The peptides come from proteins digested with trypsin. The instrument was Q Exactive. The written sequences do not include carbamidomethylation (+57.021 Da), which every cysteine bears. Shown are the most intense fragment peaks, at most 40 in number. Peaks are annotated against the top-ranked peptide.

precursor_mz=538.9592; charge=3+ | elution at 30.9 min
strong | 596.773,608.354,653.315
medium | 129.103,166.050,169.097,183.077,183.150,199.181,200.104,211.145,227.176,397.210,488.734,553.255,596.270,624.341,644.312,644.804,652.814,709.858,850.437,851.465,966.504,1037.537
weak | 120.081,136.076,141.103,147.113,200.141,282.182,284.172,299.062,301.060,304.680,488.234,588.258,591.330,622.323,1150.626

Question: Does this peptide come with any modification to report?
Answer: None.

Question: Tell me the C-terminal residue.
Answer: Lysine (K)

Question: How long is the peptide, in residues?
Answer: Residue count: 16.

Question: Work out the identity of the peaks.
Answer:
147.113,y1
284.172,y2
608.354,y5
304.680,y5^2+
966.504,y9
1037.537,y10
1150.626,y11
624.341,y12^2+
200.104,b2
129.103,y1-H2O
591.330,y5-NH3
183.077,b2-NH3
282.182,int(APL)
397.210,int(PLAD)

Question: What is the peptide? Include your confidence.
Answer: AQPAPLADGSVPLNHK, firm

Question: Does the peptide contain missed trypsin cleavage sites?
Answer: No missed sites.

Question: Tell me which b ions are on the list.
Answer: b2.